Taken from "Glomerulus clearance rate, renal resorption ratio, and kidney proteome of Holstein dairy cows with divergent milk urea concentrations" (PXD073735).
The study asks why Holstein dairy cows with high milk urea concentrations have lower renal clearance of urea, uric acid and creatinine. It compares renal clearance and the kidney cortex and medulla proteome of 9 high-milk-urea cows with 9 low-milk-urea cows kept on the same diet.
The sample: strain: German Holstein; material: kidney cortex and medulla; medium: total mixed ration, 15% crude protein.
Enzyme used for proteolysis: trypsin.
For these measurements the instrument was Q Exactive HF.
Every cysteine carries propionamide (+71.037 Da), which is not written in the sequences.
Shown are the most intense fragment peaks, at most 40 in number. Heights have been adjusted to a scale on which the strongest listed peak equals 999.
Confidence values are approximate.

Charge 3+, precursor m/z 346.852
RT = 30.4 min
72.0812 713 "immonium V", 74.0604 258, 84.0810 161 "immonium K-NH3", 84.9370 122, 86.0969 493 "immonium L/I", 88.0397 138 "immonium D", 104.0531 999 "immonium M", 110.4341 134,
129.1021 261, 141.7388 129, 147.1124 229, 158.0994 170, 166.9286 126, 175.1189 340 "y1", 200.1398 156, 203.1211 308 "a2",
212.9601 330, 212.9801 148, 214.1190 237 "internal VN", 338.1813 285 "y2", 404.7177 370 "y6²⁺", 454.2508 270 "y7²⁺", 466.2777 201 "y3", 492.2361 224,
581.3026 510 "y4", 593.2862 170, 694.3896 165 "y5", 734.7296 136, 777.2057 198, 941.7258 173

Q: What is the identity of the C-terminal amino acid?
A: R, arginine.

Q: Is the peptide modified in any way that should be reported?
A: None to report.

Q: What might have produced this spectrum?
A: MVNLDKYR (confident, 99%)

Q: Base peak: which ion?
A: m/z 104.0531 represents immonium M, namely the immonium ion of methionine.